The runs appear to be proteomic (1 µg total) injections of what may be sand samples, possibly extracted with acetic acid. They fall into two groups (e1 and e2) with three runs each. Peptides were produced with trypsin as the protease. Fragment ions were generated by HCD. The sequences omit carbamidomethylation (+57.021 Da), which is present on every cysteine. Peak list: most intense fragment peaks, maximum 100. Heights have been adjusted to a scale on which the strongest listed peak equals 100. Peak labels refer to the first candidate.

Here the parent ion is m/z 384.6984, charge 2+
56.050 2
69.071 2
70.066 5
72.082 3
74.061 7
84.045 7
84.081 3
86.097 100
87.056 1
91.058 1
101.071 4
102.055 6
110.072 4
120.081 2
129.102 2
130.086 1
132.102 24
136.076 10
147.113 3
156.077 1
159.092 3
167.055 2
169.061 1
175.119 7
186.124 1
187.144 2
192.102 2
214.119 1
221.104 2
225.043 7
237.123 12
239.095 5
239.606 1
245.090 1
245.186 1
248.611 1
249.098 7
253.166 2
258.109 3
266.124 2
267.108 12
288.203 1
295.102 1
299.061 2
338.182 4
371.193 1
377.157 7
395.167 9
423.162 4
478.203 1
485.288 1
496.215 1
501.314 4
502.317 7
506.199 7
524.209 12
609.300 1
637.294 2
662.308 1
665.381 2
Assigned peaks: {"y1": 132.102, "y2": 245.186, "b3": 258.109, "b5": 524.209, "b6": 637.294, "b5-H2O": 506.199, "a1": 102.055, "a5": 496.215, "a6": 609.300, "internal EH-H2O": 249.098, "internal EH": 267.108, "internal AGEH": 395.167, "imm E-H2O": 84.045, "imm L/I": 86.097, "imm H": 110.072}
Best match: EAGEHLI
Confidence: 55%
Competing matches: EAGHELI (5%)
Measured neutral mass: 767.382 Da